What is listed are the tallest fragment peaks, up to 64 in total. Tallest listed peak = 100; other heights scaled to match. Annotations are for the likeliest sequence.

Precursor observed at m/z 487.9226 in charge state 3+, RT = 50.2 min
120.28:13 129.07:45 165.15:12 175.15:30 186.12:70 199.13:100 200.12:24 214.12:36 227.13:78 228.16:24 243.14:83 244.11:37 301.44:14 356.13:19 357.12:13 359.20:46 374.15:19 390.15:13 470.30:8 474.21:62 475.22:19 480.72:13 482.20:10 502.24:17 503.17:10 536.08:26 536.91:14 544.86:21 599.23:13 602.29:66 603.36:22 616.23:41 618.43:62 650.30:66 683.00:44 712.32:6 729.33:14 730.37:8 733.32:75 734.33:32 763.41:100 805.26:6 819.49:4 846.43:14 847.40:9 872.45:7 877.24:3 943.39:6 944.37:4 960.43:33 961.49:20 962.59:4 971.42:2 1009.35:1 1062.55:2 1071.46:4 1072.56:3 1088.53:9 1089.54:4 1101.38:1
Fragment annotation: 199.13 (a2) | 227.13 (b2) | 733.32 (y6) | 602.29 (y5) | 474.21 (y4) | 618.43 (y10^2) | 359.20 (y3) | 683.00 (y11^2) | 616.23 (b5) | 960.43 (y8) | 734.33 (y6 M+1) | 175.15 (y1) | 603.36 (y5 M+1) | 544.86 (y9^2) | 961.49 (y8 M+1) | 475.22 (y4 M+1) | 356.13 (b3-H2O or b6-H2O^2) | 374.15 (b3) | 502.24 (b4) | 729.33 (b6) | 846.43 (y7) | 480.72 (y8^2) | 599.23 (b5-NH3) | 482.20 (parent-H2O^3) | 847.40 (y7 M+1) | 1088.53 (y9) | 730.37 (b6 M+1) | 712.32 (b6-NH3) | 943.39 (y8-NH3) | 944.37 (y8-NH3 M+1) | 1089.54 (y9 M+1) | 1071.46 (y9-NH3) | 1072.56 (y9-NH3 M+1) | 971.42 (b8-NH3)
Best candidate: PEFQNIMKDIAR
Confidence: high
Mods: none; Molecular formula: C64H104N18O19S; Mass error: +0.9 ppm; Bond coverage: 10 of 11; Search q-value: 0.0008; Termini: one end was not made by the enzyme; Order not fixed by the main ion series: I10-A11

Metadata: Protein cleavage by trypsin. Instrument: Orbitrap Fusion, HCD. Low-resolution MS/MS; allow 0.5 m/z on fragment masses.